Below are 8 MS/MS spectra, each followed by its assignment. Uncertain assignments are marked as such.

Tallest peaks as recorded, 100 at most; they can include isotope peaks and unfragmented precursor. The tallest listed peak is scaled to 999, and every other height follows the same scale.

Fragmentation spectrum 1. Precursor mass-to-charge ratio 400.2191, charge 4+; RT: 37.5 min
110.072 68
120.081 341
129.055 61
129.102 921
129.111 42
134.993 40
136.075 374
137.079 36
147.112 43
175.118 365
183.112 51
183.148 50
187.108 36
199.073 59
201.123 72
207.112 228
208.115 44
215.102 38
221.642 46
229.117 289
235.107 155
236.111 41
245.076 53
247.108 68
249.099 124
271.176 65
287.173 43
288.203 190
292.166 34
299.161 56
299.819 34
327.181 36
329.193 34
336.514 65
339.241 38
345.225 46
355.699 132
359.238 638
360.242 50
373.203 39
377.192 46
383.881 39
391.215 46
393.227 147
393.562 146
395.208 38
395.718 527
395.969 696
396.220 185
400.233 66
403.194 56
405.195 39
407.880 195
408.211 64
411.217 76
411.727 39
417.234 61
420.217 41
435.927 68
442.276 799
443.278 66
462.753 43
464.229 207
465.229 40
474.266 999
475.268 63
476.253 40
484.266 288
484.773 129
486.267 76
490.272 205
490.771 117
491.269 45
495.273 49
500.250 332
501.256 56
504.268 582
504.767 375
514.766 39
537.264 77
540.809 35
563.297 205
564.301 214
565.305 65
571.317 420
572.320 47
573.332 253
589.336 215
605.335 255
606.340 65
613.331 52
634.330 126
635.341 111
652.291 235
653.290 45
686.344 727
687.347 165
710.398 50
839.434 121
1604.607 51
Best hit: EYKPLKEHVDALR
Reliability: 0.90
Alternatives: none close
Assigned peaks: 175.12 -> y1 +R, 288.20 -> y2 +L, 359.24 -> y3 +A, 474.27 -> y4 +D, 573.33 -> y5 +V, 287.17 -> y5²⁺, 710.40 -> y6 +H, 355.70 -> y6²⁺, 839.43 -> y7 +E, 420.22 -> y7²⁺, 484.27 -> y8²⁺ +K, 540.81 -> y9²⁺ +L, 589.34 -> y10²⁺ +P, 393.23 -> y10³⁺, 435.93 -> y11³⁺ +K, 490.27 -> y12³⁺ +Y, 271.18 -> y2-NH3, 411.22 -> y7-H2O²⁺, 403.19 -> b3-H2O, 500.25 -> b4-H2O, 613.33 -> b5-H2O, 504.27 -> b8-H2O²⁺, 395.72 -> p-H2O⁴⁺, 395.97 -> p-NH3⁴⁺, 187.11 -> internal-VD-CO, 215.10 -> internal-VD, 292.17 -> internal-YK, 605.34 -> internal-PLKEH, 110.07 -> imm. H, 136.08 -> imm. Y, 137.08 -> imm. Y 13C, 360.24 -> y3 13C, 393.56 -> y10³⁺ 13C, 396.22 -> p-NH3⁴⁺ 13C, 475.27 -> y4 13C, 501.26 -> b4-H2O 13C, 504.77 -> b8-H2O²⁺ 13C, 606.34 -> internal-PLKEH 13C

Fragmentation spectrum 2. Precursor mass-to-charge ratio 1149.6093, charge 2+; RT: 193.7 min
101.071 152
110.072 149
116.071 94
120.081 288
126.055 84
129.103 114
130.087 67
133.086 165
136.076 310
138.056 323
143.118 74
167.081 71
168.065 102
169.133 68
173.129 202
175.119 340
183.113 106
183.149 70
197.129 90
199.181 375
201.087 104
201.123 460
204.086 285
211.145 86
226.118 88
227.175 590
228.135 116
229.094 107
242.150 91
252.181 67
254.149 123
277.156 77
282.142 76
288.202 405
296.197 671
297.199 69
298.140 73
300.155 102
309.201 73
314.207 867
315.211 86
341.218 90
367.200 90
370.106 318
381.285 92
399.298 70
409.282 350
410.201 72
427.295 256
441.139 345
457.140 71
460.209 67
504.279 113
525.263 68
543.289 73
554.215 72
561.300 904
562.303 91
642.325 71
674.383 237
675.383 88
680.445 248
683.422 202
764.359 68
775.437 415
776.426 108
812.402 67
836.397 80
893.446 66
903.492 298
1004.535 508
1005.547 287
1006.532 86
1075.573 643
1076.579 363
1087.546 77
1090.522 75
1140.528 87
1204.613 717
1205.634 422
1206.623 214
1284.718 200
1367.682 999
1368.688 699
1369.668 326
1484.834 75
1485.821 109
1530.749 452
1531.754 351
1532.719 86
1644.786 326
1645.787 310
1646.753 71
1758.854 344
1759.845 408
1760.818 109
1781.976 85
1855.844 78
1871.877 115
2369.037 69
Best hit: LLSLLNNYYEATQTIGSEIR
Reliability: 0.99
Alternatives: none close
Assigned peaks: 175.12 -> y1 +R, 288.20 -> y2 +I, 504.28 -> y4 +SE, 561.30 -> y5 +G, 674.38 -> y6 +I, 775.44 -> y7 +T, 903.49 -> y8 +Q, 1004.54 -> y9 +T, 1075.57 -> y10 +A, 1204.61 -> y11 +E, 1367.68 -> y12 +Y, 1530.75 -> y13 +Y, 1644.79 -> y14 +N, 227.18 -> b2 +LL, 314.21 -> b3 +S, 427.30 -> b4 +L, 543.29 -> y5-H2O, 296.20 -> b3-H2O, 409.28 -> b4-H2O, 1205.63 -> b10-H2O, 199.18 -> a2, 399.30 -> a4, 173.13 -> internal-LS-CO, 183.11 -> internal-LS-H2O, 201.09 -> internal-EA, 201.12 -> internal-LS, 228.14 -> internal-LN, 229.09 -> internal-NN, 341.22 -> internal-LLN, 101.07 -> imm. Q, 136.08 -> imm. Y, 297.20 -> b3-H2O 13C, 315.21 -> b3 13C, 562.30 -> y5 13C, 675.38 -> y6 13C, 1076.58 -> y10 13C, 1368.69 -> y12 13C, 1531.75 -> y13 13C, 1645.79 -> y14 13C

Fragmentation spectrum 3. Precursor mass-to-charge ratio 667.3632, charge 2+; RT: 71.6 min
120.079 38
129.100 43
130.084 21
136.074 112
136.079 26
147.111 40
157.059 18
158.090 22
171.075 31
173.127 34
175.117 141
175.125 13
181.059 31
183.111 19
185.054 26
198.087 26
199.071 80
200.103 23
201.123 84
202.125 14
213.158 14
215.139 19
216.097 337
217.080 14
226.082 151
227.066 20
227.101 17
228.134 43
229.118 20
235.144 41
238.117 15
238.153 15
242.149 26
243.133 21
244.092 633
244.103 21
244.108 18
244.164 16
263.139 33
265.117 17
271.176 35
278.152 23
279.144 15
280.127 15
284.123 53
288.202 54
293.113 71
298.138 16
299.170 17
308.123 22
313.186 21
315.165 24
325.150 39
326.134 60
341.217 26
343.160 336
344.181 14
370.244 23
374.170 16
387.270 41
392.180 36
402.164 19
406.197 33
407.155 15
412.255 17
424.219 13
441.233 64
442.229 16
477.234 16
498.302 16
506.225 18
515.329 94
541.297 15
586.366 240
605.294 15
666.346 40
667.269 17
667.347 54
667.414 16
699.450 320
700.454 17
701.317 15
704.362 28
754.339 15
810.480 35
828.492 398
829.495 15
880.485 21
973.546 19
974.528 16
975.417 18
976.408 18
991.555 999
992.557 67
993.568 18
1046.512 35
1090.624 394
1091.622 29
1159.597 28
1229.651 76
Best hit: NEVYELAQVLR
Reliability: 0.99
Alternatives: none close
Assigned peaks: 175.12 -> y1 +R, 288.20 -> y2 +L, 387.27 -> y3 +V, 515.33 -> y4 +Q, 586.37 -> y5 +A, 699.45 -> y6 +L, 828.49 -> y7 +E, 991.56 -> y8 +Y, 1090.62 -> y9 +V, 244.09 -> b2 +NE, 343.16 -> b3 +V, 506.23 -> b4 +Y, 1046.51 -> b9, 1159.60 -> b10 +L, 158.09 -> y1-NH3, 271.18 -> y2-NH3, 370.24 -> y3-NH3, 498.30 -> y4-NH3, 810.48 -> y7-H2O, 973.55 -> y8-H2O, 974.53 -> y8-NH3, 226.08 -> b2-H2O, 227.07 -> b2-NH3, 325.15 -> b3-H2O, 326.13 -> b3-NH3, 216.10 -> a2, 315.17 -> a3, 200.10 -> internal-AQ, 201.12 -> internal-EV-CO, 213.16 -> internal-VL, 215.14 -> internal-EL-CO, 228.13 -> internal-QV, 229.12 -> internal-EV, 235.14 -> internal-VY-CO, 243.13 -> internal-EL, 263.14 -> internal-VY, 265.12 -> internal-YE-CO, 293.11 -> internal-YE, 299.17 -> internal-AQV, 313.19 -> internal-LAQ, 341.22 -> internal-QVL, 374.17 -> internal-EVY-H2O, 392.18 -> internal-EVY, 406.20 -> internal-YEL, 412.26 -> internal-LAQV, 442.23 -> internal-ELAQ, 477.23 -> internal-YELA, 136.07 -> imm. Y, 202.13 -> internal-EV-CO 13C, 700.45 -> y6 13C, 829.50 -> y7 13C, 992.56 -> y8 13C, 993.57 -> y8 13C2, 1091.62 -> y9 13C

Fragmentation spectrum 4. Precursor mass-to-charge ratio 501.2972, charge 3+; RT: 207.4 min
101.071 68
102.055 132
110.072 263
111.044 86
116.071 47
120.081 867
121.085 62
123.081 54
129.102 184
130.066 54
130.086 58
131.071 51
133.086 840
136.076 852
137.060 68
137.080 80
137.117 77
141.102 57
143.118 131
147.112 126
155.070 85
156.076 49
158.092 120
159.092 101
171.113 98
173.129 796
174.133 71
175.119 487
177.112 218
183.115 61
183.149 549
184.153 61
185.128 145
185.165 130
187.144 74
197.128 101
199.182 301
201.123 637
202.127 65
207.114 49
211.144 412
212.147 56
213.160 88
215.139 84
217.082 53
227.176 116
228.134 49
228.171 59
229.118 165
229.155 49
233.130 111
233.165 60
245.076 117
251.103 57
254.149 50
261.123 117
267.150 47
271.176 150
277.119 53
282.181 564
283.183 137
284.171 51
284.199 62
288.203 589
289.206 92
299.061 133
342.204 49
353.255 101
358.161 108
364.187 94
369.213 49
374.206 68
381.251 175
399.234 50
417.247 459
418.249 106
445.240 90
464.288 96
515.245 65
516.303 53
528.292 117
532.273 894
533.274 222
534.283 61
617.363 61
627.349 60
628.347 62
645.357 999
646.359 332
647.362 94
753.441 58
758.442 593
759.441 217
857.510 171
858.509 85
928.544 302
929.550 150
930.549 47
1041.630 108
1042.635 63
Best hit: SLYPIAVLIDELR
Reliability: 0.99
Alternatives: none close
Assigned peaks: 175.12 -> y1 +R, 288.20 -> y2 +L, 417.25 -> y3 +E, 532.27 -> y4 +D, 758.44 -> y6 +LI, 928.54 -> y8 +AV, 1041.63 -> y9 +I, 201.12 -> b2 +SL, 364.19 -> b3 +Y, 645.36 -> b6 +PIA, 857.51 -> b8 +VL, 158.09 -> y1-NH3, 271.18 -> y2-NH3, 399.23 -> y3-H2O, 515.25 -> y4-NH3, 183.12 -> b2-H2O, 627.35 -> b6-H2O, 173.13 -> a2, 617.36 -> a6, 143.12 -> internal-AV-CO, 171.11 -> internal-AV, 183.15 -> internal-PI-CO, 185.13 -> internal-IA, 185.17 -> internal-VL-CO, 199.18 -> internal-LI-CO, 211.14 -> internal-PI, 213.16 -> internal-VL, 217.08 -> internal-DE-CO, 227.18 -> internal-LI, 229.12 -> internal-ID, 233.13 -> internal-YP-CO, 245.08 -> internal-DE, 261.12 -> internal-YP, 282.18 -> internal-PIA, 284.20 -> internal-IAV, 342.20 -> internal-LID, 358.16 -> internal-IDE, 374.21 -> internal-LYP, 381.25 -> internal-PIAV, 102.06 -> imm. E, 136.08 -> imm. Y, 137.08 -> imm. Y 13C, 174.13 -> a2 13C, 184.15 -> internal-PI-CO 13C, 202.13 -> b2 13C, 212.15 -> internal-PI 13C, 283.18 -> internal-PIA 13C, 289.21 -> y2 13C, 418.25 -> y3 13C, 533.27 -> y4 13C, 534.28 -> y4 13C2, 646.36 -> b6 13C, 647.36 -> b6 13C2, 759.44 -> y6 13C, 858.51 -> b8 13C, 929.55 -> y8 13C, 930.55 -> y8 13C2, 1042.64 -> y9 13C

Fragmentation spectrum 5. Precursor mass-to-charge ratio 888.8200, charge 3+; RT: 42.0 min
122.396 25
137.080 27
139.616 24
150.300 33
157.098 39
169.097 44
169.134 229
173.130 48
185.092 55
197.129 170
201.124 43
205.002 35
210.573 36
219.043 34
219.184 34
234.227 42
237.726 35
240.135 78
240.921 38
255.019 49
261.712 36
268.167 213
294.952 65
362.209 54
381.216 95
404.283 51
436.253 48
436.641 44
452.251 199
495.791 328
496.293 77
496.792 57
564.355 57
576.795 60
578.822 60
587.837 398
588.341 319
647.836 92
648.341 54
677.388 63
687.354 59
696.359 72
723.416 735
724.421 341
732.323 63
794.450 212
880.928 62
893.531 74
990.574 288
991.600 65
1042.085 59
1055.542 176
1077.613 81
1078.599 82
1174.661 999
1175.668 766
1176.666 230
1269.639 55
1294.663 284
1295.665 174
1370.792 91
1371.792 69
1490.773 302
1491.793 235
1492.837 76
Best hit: SLGQSEEKPVPAAPVPSPVAPAPVPSR
Reliability: 0.90
Alternatives: none close
Assigned peaks: 723.42 -> y7, 362.21 -> y7²⁺, 794.45 -> y8 +A, 893.53 -> y9 +V, 990.57 -> y10 +P, 495.79 -> y10²⁺, 1077.61 -> y11 +S, 1174.66 -> y12 +P, 587.84 -> y12²⁺, 1370.79 -> y14 +PV, 201.12 -> b2 +SL, 1055.54 -> b10, 576.80 -> b11²⁺ +P, 1294.66 -> b13 +AA, 647.84 -> b13²⁺, 696.36 -> b14²⁺ +P, 1490.77 -> b15 +V, 578.82 -> y12-H2O²⁺, 677.39 -> y14-NH3²⁺, 240.14 -> b3-H2O, 687.35 -> b14-H2O²⁺, 173.13 -> a2, 157.10 -> internal-PS-CO, 169.10 -> internal-PA, 169.13 -> internal-PV-CO, 185.09 -> internal-PS, 197.13 -> internal-PV, 268.17 -> internal-VPA, 381.22 -> internal-PVPS, 436.25 -> internal-PVPAA, 452.25 -> internal-PSPVA, 496.29 -> y10²⁺ 13C, 496.79 -> y10²⁺ 13C2, 588.34 -> y12²⁺ 13C, 648.34 -> b13²⁺ 13C, 724.42 -> y7 13C, 1175.67 -> y12 13C, 1176.67 -> y12 13C2, 1295.67 -> b13 13C, 1371.79 -> y14 13C

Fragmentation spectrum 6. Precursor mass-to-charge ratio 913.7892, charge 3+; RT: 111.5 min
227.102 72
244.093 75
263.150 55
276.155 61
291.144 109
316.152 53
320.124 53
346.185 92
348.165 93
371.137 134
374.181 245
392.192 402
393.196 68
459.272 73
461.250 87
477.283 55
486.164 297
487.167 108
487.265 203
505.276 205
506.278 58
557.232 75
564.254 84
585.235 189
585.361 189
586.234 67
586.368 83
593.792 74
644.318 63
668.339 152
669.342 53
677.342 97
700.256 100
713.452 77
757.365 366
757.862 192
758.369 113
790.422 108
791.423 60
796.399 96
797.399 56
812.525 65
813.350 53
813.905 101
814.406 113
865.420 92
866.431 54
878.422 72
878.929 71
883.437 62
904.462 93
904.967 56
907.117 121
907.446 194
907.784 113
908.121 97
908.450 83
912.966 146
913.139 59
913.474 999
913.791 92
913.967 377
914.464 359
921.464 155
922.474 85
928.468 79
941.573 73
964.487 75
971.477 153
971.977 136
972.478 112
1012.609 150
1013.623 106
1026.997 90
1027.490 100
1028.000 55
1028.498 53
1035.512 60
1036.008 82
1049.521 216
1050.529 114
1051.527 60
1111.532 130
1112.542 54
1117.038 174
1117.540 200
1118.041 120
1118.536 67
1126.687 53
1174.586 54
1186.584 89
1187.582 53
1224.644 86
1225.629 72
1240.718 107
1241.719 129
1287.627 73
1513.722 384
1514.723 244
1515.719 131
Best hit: (+42.01)-LHTIYQSVELPETHQMLLQTC(+57.02)R
Reliability: 0.99
Alternatives: none close
Assigned peaks: 564.25 -> y4, 677.34 -> y5 +L, 790.42 -> y6 +L, 921.46 -> y7 +M, 1049.52 -> y8 +Q, 1186.58 -> y9 +H, 593.79 -> y9²⁺, 1287.63 -> y10 +T, 644.32 -> y10²⁺, 1513.72 -> y12 +PE, 757.37 -> y12²⁺, 813.91 -> y13²⁺ +L, 878.42 -> y14²⁺ +E, 971.48 -> y16²⁺ +SV, 1035.51 -> y17²⁺ +Q, 1117.04 -> y18²⁺ +Y, 1027.00 -> y17-NH3²⁺, 913.79 -> p³⁺, 316.15 -> internal-SVE, 757.86 -> y12²⁺ 13C, 758.37 -> y12²⁺ 13C2, 791.42 -> y6 13C, 814.41 -> y13²⁺ 13C, 878.93 -> y14²⁺ 13C, 922.47 -> y7 13C, 971.98 -> y16²⁺ 13C, 972.48 -> y16²⁺ 13C2, 1027.49 -> y17-NH3²⁺ 13C, 1028.00 -> y17-NH3²⁺ 13C2, 1028.50 -> y17-NH3²⁺ 13C3, 1036.01 -> y17²⁺ 13C, 1050.53 -> y8 13C, 1051.53 -> y8 13C2, 1117.54 -> y18²⁺ 13C, 1118.04 -> y18²⁺ 13C2, 1118.54 -> y18²⁺ 13C3, 1187.58 -> y9 13C, 1514.72 -> y12 13C, 1515.72 -> y12 13C2

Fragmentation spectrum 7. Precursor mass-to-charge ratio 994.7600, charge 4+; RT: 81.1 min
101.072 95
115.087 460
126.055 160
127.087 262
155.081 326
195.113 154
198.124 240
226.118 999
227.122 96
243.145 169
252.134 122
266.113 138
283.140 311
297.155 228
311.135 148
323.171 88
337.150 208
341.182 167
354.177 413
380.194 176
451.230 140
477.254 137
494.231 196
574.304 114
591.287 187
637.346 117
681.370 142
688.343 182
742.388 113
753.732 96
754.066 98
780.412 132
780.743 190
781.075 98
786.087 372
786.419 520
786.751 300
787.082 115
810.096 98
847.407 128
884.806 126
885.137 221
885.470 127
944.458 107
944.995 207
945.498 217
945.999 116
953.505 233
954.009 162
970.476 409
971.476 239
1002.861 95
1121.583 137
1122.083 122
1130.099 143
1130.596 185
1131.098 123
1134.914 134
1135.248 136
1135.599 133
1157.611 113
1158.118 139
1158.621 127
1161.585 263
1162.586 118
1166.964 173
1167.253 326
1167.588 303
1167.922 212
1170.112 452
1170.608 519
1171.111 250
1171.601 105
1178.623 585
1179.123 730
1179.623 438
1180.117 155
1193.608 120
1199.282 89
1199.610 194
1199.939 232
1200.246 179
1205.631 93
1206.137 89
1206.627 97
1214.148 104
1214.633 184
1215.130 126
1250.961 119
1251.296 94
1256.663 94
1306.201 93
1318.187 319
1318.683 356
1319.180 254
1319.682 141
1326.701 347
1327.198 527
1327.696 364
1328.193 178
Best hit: PQGPPPPAGGNPQQPQAPPAGQPQGPPRPPQGGRPSRPPQ isolated at M+1
Reliability: 0.50
Alternatives: PQGPPPPAGGNPQQ(+0.98)PQAPPAGQPQGPPRPPQGGRPSRPPQ - 0.20; PQGPPPPAGGNPQ(+0.98)QPQAPPAGQPQGPPRPPQGGRPSRPPQ - 0.15; PQGPPPPAGGNPQQPQ(+0.98)APPAGQPQGPPRPPQGGRPSRPPQ - 0.05
Assigned peaks for the first candidate: 341.18 -> y3 +PPQ, 681.37 -> y6 +PSR, 637.35 -> y12²⁺, 953.51 -> y18²⁺, 1130.10 -> y22²⁺, 753.73 -> y22³⁺, 1178.62 -> y23²⁺ +P, 786.09 -> y23³⁺, 1214.15 -> y24²⁺ +A, 1326.70 -> y26²⁺ +PQ, 884.81 -> y26³⁺, 1199.28 -> y36³⁺, 226.12 -> b2 +PQ, 283.14 -> b3 +G, 380.19 -> b4 +P, 477.25 -> b5 +P, 574.30 -> b6 +P, 742.39 -> b8 +PA, 970.48 -> b11 +GGN, 323.17 -> y3-H2O, 1256.66 -> y12-NH3, 945.00 -> y18-NH3²⁺, 1121.58 -> y22-NH3²⁺, 1170.11 -> y23-NH3²⁺, 1205.63 -> y24-NH3²⁺, 1318.19 -> y26-NH3²⁺, 266.11 -> b3-NH3, 198.12 -> a2, 127.09 -> internal-GP-CO, 155.08 -> internal-GP, 195.11 -> internal-PP, 252.13 -> internal-GPP, 297.16 -> internal-PQA, 354.18 -> internal-PQQ, 451.23 -> internal-PQQP, 101.07 -> imm. Q, 227.12 -> b2 13C, 754.07 -> y22³⁺ 13C, 786.42 -> y23³⁺ 13C, 786.75 -> y23³⁺ 13C2, 787.08 -> y23³⁺ 13C3, 885.14 -> y26³⁺ 13C, 885.47 -> y26³⁺ 13C2, 945.50 -> y18-NH3²⁺ 13C, 946.00 -> y18-NH3²⁺ 13C2, 954.01 -> y18²⁺ 13C, 971.48 -> b11 13C, 1122.08 -> y22-NH3²⁺ 13C, 1130.60 -> y22²⁺ 13C, 1131.10 -> y22²⁺ 13C2, 1170.61 -> y23-NH3²⁺ 13C, 1171.11 -> y23-NH3²⁺ 13C2, 1179.12 -> y23²⁺ 13C, 1179.62 -> y23²⁺ 13C2, 1180.12 -> y23²⁺ 13C3, 1199.61 -> y36³⁺ 13C, 1199.94 -> y36³⁺ 13C2, 1206.14 -> y24-NH3²⁺ 13C, 1318.68 -> y26-NH3²⁺ 13C, 1319.18 -> y26-NH3²⁺ 13C2, 1319.68 -> y26-NH3²⁺ 13C3, 1327.20 -> y26²⁺ 13C, 1327.70 -> y26²⁺ 13C2, 1328.19 -> y26²⁺ 13C3

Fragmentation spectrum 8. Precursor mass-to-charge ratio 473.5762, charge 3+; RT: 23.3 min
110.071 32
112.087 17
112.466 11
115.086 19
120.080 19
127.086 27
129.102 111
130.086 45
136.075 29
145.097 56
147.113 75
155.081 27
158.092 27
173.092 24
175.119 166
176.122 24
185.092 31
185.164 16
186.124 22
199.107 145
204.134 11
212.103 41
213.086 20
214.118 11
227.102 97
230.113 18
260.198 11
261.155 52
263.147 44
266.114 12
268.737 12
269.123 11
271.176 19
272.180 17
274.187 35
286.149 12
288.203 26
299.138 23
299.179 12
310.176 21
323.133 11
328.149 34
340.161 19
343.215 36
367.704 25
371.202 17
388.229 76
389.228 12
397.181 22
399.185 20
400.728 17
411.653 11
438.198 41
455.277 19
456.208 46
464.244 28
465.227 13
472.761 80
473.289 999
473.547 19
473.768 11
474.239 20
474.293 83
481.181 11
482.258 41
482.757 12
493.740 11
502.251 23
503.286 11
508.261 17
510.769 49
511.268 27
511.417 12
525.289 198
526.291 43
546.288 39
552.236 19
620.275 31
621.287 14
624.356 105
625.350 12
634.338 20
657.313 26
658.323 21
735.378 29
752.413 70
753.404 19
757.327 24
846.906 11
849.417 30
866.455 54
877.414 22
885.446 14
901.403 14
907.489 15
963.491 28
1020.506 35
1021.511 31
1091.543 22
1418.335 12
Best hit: PETAGPNQVHNVR
Reliability: 0.99
Alternatives: none close
Assigned peaks: 175.12 -> y1 +R, 274.19 -> y2 +V, 388.23 -> y3 +N, 525.29 -> y4 +H, 263.15 -> y4²⁺, 624.36 -> y5 +V, 752.41 -> y6 +Q, 866.46 -> y7 +N, 482.26 -> y8²⁺ +P, 510.77 -> y9²⁺ +G, 546.29 -> y10²⁺ +A, 227.10 -> b2 +PE, 328.15 -> b3 +T, 399.19 -> b4 +A, 456.21 -> b5 +G, 158.09 -> y1-NH3, 371.20 -> y3-NH3, 508.26 -> y4-NH3, 502.25 -> y9-NH3²⁺, 438.20 -> b5-H2O, 199.11 -> a2, 127.09 -> internal-GP-CO, 145.10 -> internal-TA-CO, 155.08 -> internal-GP, 173.09 -> internal-TA, 186.12 -> internal-NV-CO, 212.10 -> internal-PN, 214.12 -> internal-NV, 230.11 -> internal-TAG, 269.12 -> internal-GPN, 340.16 -> internal-PNQ, 397.18 -> internal-GPNQ, 110.07 -> imm. H, 112.09 -> imm. R-NH3, 176.12 -> y1 13C, 482.76 -> y8²⁺ 13C, 511.27 -> y9²⁺ 13C, 526.29 -> y4 13C

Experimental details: Taxon: Homo sapiens. Fragmentation = HCD.